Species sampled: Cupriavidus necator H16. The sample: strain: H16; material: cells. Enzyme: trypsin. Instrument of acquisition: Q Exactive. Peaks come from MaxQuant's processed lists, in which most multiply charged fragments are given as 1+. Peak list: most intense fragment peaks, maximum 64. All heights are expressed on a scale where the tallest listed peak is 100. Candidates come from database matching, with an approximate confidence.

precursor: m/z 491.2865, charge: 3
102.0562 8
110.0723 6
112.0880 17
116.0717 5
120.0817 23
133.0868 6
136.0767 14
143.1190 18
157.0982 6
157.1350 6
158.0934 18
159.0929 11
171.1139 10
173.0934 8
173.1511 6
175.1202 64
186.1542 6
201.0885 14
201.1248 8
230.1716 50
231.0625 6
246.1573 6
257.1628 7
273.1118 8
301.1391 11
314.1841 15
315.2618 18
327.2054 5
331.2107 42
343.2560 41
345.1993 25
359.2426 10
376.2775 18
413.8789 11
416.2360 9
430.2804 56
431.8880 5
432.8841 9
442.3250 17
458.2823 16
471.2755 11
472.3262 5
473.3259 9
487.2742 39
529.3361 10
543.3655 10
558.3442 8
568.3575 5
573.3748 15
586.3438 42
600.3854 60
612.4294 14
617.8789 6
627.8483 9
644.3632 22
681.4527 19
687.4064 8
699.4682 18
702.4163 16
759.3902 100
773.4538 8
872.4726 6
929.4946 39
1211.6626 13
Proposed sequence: (+229.16)-LWDDLGLVGVR (0.99)
Modifications: a TMT 6/10/11-plex tag on the N-terminus | Formula: C65[13C]4H111N16[15N]O18 | Monoisotopic mass: 1470.8398 Da | Precursor mass error: -1.4 ppm | Bond coverage: 9 of 10 | Taxon: Cupriavidus necator | Stretches of unproven order: G9-V10
Assignments: Imm-R-NH3 (112.09), int LG-CO (143.12), int VG (157.10), y1-NH3 (158.09), Imm-W (159.09), int LG (171.11), y1 (175.12), intact tag (230.17), int DD (231.06), y2-NH3 (257.16), y3-NH3 (314.18), a1 (315.26), int GLVG (327.21), y3 (331.21), b1 (343.26), y4 (430.28), b2 (529.34), y5 (543.37), y6 (600.39), b3 (644.36), b4 (759.39), b5 (872.47), b6 (929.49)